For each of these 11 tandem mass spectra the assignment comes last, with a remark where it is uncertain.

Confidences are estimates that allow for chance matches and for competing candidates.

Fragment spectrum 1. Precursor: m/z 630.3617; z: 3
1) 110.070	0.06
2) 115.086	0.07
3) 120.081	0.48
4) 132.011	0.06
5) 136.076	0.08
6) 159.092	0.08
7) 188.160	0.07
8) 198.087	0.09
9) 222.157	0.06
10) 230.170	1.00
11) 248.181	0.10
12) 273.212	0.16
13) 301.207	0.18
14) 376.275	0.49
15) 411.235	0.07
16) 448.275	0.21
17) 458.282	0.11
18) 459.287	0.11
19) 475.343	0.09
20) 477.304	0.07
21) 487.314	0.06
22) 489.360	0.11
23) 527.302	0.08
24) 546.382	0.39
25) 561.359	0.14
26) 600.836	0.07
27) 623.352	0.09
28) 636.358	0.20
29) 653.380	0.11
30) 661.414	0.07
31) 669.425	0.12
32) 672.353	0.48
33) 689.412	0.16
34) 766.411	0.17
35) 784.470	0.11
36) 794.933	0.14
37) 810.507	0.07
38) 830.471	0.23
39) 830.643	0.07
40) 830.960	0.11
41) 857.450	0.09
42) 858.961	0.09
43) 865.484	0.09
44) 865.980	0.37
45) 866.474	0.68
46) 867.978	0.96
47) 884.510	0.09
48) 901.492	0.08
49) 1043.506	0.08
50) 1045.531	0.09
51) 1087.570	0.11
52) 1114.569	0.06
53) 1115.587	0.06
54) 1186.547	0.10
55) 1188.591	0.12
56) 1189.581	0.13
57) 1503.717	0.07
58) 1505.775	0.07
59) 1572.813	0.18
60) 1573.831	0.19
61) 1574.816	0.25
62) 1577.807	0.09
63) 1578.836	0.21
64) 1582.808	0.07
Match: (tmt)-AFIQLWAFDAVK(tmt), carrying a sodium ion in place of a proton (+21.982 Da) at an undetermined site, probability 0.90
What each peak is: 230.170 -> tag ion; 376.275 -> y1; 120.081 -> Imm-F; 546.382 -> y3; 448.275 -> b2; 301.207 -> b1; 273.212 -> a1; 689.412 -> b4; 561.359 -> b3; 794.933 -> y11(2+); 1087.570 -> y7; 475.343 -> y2; 901.492 -> y6; 159.092 -> Imm-W; 600.836 -> y8(2+)

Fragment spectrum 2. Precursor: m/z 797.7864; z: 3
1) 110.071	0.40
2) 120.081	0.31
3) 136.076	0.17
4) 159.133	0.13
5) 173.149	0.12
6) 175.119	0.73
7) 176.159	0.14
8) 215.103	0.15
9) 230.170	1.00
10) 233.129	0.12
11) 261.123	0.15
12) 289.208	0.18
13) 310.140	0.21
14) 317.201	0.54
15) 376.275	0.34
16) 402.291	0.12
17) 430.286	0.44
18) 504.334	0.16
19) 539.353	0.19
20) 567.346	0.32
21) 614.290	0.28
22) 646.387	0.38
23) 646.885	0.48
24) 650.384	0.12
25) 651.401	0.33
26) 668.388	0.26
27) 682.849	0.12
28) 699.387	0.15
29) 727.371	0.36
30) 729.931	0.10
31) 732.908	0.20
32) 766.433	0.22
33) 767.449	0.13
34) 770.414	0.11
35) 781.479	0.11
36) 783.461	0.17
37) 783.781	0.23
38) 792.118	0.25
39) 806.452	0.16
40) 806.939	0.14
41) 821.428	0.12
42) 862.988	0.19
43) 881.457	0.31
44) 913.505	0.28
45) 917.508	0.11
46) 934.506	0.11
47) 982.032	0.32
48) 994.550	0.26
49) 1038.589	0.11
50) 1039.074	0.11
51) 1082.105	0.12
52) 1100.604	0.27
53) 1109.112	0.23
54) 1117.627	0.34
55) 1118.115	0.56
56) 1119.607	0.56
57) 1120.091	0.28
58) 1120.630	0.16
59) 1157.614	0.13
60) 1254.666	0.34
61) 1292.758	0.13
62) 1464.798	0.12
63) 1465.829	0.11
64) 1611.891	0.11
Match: no confident match

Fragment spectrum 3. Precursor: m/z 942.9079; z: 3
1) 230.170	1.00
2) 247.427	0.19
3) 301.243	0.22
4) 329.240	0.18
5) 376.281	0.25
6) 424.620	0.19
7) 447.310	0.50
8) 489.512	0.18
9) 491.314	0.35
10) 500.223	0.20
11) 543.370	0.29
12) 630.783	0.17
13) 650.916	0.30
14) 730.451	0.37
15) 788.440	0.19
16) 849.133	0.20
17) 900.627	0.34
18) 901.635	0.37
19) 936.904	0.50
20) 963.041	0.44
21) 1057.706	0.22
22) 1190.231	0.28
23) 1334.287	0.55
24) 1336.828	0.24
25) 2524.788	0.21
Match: (tmt)-VTIK(tmt)PAPETEK(tmt)RPQDAK(tmt) picked at isotope +2, probability 0.90
Calculated monoisotopic mass: 2823.6994 Da
Explained intensity: 49%
Order not fixed by the main ion series: T2-I3, P5-E10, K11-D15
What each peak is: 230.170 -> tag ion; 447.310 -> y2; 963.041 -> y13(2+); 901.635 -> b4 M+1; 900.627 -> b4; 650.916 -> y7(2+); 543.370 -> b3; 376.281 -> y1; 301.243 -> a1; 329.240 -> b1

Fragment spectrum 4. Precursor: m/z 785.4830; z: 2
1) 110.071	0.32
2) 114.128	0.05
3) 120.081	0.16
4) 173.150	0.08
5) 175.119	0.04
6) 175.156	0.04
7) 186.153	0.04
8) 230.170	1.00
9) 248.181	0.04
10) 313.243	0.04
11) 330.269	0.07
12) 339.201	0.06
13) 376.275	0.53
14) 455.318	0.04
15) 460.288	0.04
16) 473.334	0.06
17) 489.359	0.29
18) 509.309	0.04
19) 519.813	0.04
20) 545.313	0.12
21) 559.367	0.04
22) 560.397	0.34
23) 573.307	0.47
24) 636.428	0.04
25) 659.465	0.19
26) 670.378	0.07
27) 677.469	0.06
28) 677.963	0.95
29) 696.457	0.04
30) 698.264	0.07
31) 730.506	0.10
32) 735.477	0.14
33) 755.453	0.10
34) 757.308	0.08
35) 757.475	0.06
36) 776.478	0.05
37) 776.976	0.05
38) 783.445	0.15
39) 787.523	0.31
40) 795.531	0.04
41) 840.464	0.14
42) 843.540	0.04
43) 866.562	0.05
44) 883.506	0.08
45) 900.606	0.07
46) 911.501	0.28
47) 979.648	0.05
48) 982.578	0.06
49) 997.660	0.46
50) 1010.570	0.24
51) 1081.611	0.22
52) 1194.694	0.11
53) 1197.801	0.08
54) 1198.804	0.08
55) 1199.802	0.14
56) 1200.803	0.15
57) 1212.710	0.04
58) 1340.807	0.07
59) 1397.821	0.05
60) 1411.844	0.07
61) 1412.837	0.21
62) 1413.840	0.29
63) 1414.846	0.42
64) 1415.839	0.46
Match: (tmt)-DK(succ)PLGAVALK(tmt), probability 0.90
Calculated monoisotopic mass: 1568.9543 Da
Explained intensity: 53%
Order not fixed by the main ion series: D1-K2
What each peak is: 230.170 -> tag ion; 376.275 -> y1; 573.307 -> b2; 997.660 -> y8; 560.397 -> y3; 787.523 -> y6; 489.359 -> y2; 911.501 -> b6; 1010.570 -> b7; 1081.611 -> b8; 659.465 -> y4; 783.445 -> b4; 840.464 -> b5; 545.313 -> a2; 1194.694 -> b9; 755.453 -> a4; 730.506 -> y5; 883.506 -> a6; 900.606 -> y7; 339.201 -> int(PLGA); 982.578 -> a7; 776.976 -> precursor-NH3(2+); 776.478 -> precursor-H2O(2+); 509.309 -> int(PLGAVA)

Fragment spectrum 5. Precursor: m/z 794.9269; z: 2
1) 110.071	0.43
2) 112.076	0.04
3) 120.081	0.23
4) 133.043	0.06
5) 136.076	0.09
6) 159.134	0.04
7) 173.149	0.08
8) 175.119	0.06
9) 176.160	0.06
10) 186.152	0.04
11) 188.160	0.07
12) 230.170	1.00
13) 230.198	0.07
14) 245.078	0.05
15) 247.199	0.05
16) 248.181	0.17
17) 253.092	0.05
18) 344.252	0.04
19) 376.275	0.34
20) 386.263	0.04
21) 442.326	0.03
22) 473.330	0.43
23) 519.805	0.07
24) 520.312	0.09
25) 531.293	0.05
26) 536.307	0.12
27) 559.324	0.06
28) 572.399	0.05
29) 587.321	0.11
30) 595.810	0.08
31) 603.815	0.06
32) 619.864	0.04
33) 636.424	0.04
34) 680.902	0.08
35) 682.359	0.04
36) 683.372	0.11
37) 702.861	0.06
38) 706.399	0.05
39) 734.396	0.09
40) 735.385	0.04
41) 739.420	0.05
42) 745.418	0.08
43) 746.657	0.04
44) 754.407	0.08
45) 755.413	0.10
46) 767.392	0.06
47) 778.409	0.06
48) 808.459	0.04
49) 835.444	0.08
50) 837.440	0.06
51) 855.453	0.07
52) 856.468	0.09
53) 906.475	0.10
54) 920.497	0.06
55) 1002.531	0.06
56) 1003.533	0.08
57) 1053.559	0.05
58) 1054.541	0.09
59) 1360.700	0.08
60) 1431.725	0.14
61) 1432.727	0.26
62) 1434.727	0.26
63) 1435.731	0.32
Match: (tmt)-EK(succ)FTAFC(cam)K(tmt), probability 0.90
Calculated monoisotopic mass: 1587.8373 Da
Explained intensity: 38%
Order not fixed by the main ion series: E1-K2
What each peak is: 230.170 -> tag ion; 376.275 -> y1; 120.081 -> Imm-F; 536.307 -> y2; 683.372 -> y3; 587.321 -> b2; 906.475 -> b5; 734.396 -> b3; 754.407 -> y4; 835.444 -> b4; 855.453 -> y5; 559.324 -> a2; 133.043 -> Imm-C(cam); 1002.531 -> y6; 837.440 -> y5-H2O; 706.399 -> a3; 1053.559 -> b6

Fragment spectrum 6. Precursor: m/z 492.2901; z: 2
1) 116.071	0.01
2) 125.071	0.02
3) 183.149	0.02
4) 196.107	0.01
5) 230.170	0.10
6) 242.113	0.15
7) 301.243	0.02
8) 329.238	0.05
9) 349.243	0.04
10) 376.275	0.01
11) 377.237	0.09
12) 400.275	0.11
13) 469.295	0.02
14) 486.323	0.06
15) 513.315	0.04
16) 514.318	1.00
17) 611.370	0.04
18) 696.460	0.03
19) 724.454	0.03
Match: (tmt)-VANPLST(-h2o)A, probability 0.50; (tmt)-VANPLS(-h2o)TA, probability 0.35
Too few site-determining ions to place the modification firmly.
What each peak is (top candidate): 514.318 -> b3; 242.113 -> y3-H2O; 400.275 -> b2; 230.170 -> tag ion; 486.323 -> a3; 329.238 -> b1; 611.370 -> b4; 696.460 -> a5; 724.454 -> b5; 301.243 -> a1

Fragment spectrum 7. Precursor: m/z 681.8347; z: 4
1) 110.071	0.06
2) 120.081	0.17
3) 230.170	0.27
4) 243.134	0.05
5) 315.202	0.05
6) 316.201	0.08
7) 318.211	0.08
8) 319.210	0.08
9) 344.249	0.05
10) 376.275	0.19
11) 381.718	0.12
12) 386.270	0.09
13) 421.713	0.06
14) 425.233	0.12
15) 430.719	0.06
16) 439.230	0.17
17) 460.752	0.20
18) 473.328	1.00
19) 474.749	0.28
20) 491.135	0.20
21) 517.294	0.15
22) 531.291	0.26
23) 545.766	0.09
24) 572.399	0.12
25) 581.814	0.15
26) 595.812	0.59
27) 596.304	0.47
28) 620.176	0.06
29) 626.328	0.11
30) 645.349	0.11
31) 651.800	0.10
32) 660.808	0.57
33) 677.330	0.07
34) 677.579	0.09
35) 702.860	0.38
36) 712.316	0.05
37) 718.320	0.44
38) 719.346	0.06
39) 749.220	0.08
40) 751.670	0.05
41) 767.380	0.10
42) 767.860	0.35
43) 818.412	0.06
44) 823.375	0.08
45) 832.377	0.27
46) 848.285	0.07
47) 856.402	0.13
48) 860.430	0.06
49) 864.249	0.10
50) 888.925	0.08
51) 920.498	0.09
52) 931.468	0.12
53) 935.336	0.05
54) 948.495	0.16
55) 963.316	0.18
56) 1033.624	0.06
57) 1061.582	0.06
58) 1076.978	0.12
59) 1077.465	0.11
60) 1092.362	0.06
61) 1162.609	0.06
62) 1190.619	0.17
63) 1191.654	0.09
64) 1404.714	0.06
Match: no reliable match

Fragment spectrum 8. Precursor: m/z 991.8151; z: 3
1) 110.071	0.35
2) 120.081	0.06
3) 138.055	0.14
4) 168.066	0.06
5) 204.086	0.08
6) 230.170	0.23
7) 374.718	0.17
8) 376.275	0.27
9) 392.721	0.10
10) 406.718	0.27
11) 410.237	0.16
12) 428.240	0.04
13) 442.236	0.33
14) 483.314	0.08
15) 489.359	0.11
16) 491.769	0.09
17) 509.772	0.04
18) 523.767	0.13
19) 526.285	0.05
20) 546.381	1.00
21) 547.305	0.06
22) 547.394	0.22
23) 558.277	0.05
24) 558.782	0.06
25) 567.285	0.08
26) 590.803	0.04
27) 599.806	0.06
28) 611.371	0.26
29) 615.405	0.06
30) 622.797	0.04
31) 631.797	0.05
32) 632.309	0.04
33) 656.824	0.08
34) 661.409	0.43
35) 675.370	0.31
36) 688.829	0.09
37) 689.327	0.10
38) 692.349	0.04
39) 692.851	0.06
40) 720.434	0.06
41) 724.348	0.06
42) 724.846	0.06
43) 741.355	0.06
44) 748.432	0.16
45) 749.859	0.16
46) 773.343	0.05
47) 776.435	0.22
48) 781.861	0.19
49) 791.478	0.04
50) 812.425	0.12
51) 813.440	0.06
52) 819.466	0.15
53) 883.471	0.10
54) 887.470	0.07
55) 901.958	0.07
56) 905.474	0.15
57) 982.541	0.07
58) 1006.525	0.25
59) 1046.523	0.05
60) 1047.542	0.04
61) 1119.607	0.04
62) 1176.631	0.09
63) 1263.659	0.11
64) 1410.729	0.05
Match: (tmt)-M(ox)GIQHAYSENADFSGLTEDN(deam)GLK(tmt) picked at isotope +1, probability 0.90
Calculated monoisotopic mass: 2971.4275 Da
Explained intensity: 75%
Order not fixed by the main ion series: M1-I3
What each peak is: 546.381 -> y3; 661.409 -> y4; 110.071 -> Imm-H; 442.236 -> b6(2+); 675.370 -> b4; 376.275 -> y1; 406.718 -> b5(2+); 611.371 -> b4-CH4SO; 1006.525 -> y7; 230.170 -> tag ion; 776.435 -> y5; 781.861 -> b12(2+); 748.432 -> b5-CH4SO; 819.466 -> b6-CH4SO; 905.474 -> y6; 523.767 -> b7(2+); 812.425 -> b5; 489.359 -> y2; 1263.659 -> y10; 883.471 -> b6; 689.327 -> b10(2+) M+1; 1176.631 -> y9; 688.829 -> b10(2+); 483.314 -> b3-CH4SO; 567.285 -> b8(2+); 887.470 -> y6-H2O; 120.081 -> Imm-F; 724.846 -> b11(2+) M+1; 724.348 -> b11(2+); 558.782 -> b8-H2O(2+) M+1; 547.305 -> b3; 631.797 -> b9(2+); 773.343 -> b12-NH3(2+); 1046.523 -> b7; 1410.729 -> y11; 558.277 -> b8-H2O(2+); 1119.607 -> y8; 622.797 -> b9-H2O(2+)

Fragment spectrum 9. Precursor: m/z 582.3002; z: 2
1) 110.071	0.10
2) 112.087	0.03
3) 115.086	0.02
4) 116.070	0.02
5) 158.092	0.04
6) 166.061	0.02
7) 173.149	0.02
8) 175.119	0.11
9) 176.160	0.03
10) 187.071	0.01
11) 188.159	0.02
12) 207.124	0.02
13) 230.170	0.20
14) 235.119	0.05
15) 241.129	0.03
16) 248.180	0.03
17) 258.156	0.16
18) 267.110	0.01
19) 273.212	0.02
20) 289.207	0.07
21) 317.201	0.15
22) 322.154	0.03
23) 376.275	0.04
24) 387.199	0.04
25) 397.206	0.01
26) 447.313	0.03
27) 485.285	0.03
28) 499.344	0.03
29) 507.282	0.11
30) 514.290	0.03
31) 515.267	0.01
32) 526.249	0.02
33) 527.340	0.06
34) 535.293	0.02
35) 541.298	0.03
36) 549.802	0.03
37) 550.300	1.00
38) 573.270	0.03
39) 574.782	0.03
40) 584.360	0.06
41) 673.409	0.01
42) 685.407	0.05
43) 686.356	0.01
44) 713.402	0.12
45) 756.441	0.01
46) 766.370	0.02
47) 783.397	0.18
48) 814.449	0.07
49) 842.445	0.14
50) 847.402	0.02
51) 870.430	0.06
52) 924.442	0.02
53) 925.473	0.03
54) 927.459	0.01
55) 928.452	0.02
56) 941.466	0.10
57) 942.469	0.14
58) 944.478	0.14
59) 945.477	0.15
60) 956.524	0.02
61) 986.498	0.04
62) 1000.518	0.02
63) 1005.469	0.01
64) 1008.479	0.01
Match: (tmt)-SPLGEEM(ox)R, probability 0.99
Calculated monoisotopic mass: 1162.5855 Da
Explained intensity: 62%
Peptide ends: one end was not made by the enzyme
Order not fixed by the main ion series: P2-L3
What each peak is: 550.300 -> precursor-CH4SO(2+); 230.170 -> tag ion; 783.397 -> y7-CH4SO; 258.156 -> y2-CH4SO; 317.201 -> b1; 842.445 -> b6; 713.402 -> b5; 175.119 -> y1; 289.207 -> a1; 814.449 -> a6; 527.340 -> b3; 584.360 -> b4; 685.407 -> a5; 158.092 -> y1-NH3; 387.199 -> y3-CH4SO; 322.154 -> y2; 499.344 -> a3; 112.087 -> Imm-R-NH3; 847.402 -> y7; 526.249 -> int(PLGEE); 397.206 -> int(PLGE)

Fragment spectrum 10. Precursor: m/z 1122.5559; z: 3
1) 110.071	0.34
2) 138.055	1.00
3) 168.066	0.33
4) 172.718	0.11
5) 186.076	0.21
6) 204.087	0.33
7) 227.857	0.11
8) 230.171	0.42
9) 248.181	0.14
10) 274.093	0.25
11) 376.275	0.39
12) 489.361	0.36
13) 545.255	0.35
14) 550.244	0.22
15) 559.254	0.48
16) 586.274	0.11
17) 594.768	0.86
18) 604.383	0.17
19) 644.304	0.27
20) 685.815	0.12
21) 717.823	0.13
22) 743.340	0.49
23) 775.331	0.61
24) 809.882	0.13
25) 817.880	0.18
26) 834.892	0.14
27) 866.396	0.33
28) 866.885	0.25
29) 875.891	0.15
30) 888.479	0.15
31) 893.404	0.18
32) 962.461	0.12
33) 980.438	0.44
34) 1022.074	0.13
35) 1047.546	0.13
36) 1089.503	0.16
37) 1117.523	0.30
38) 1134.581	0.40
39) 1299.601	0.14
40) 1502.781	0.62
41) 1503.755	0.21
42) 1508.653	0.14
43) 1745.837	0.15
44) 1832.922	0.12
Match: (tmt)-EESSSGSSHAVM(ox)DISLPTGISANEEDLK(tmt) picked at isotope +1, probability 0.90
Calculated monoisotopic mass: 3363.6394 Da
Explained intensity: 51%
Order not fixed by the main ion series: E1-S7, I14-L16, P17-I20, A22-E25
What each peak is: 594.768 -> b10(2+); 1502.781 -> y12; 775.331 -> b13(2+); 559.254 -> b9(2+); 980.438 -> b8; 230.171 -> tag ion; 1134.581 -> y8; 376.275 -> y1; 489.361 -> y2; 110.071 -> Imm-H; 866.396 -> b15-H2O(2+); 644.304 -> b11(2+); 550.244 -> b9-H2O(2+); 893.404 -> b7; 604.383 -> y3; 1047.546 -> y7; 717.823 -> b12(2+)

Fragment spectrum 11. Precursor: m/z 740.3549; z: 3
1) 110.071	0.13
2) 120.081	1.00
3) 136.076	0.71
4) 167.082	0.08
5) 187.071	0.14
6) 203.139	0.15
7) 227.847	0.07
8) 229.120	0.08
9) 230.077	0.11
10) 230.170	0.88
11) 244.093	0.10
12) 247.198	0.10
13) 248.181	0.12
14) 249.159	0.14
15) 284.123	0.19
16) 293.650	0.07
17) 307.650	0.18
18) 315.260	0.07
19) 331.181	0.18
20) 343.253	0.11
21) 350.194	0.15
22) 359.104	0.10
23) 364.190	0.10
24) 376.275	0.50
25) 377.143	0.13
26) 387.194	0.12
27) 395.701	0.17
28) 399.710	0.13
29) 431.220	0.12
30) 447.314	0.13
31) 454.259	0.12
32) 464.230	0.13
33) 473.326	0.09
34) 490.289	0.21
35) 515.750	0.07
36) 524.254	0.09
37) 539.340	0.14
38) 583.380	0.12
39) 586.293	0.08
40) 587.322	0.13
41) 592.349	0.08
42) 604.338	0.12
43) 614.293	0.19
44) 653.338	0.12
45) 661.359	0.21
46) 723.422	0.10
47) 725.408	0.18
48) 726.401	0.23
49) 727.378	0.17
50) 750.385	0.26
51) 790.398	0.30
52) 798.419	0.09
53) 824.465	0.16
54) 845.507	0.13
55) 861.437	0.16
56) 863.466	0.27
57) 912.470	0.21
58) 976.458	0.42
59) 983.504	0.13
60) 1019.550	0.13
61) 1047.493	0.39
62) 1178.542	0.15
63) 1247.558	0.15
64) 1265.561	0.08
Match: (tmt)-IM(ox)NGEADAMSLDGGFVYIA, probability 0.99
Calculated monoisotopic mass: 2218.0489 Da
Explained intensity: 48%
Peptide ends: one end was not made by the enzyme
Order not fixed by the main ion series: L11-Y17, I18-A19
What each peak is: 120.081 -> Imm-F; 230.170 -> tag ion; 136.076 -> Imm-Y; 976.458 -> b7; 1047.493 -> b8; 790.398 -> b5; 726.401 -> b5-CH4SO; 661.359 -> b4; 490.289 -> b2; 861.437 -> b6; 203.139 -> y2; 1247.558 -> b10-H2O; 1178.542 -> b9; 377.143 -> int(DGGF); 983.504 -> b8-CH4SO; 604.338 -> b3; 343.253 -> b1; 230.077 -> int(DGG); 1265.561 -> b10; 315.260 -> a1

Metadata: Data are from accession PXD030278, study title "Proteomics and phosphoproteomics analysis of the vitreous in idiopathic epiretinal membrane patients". The biological source of the sample is Homo sapiens. The study characterizes the vitreous proteome and phosphoproteome of patients with idiopathic epiretinal membrane, compared with patients with idiopathic macular hole as controls, to find fibrosis-related biomarkers and therapeutic targets. Samples were TMT-labelled and pooled, with parallel reaction monitoring used for verification. Conditions of this sample: material: vitreous humor. Protein cleavage by trypsin. The measurements used Orbitrap Exploris 480 as the mass spectrometer and HCD for fragmentation.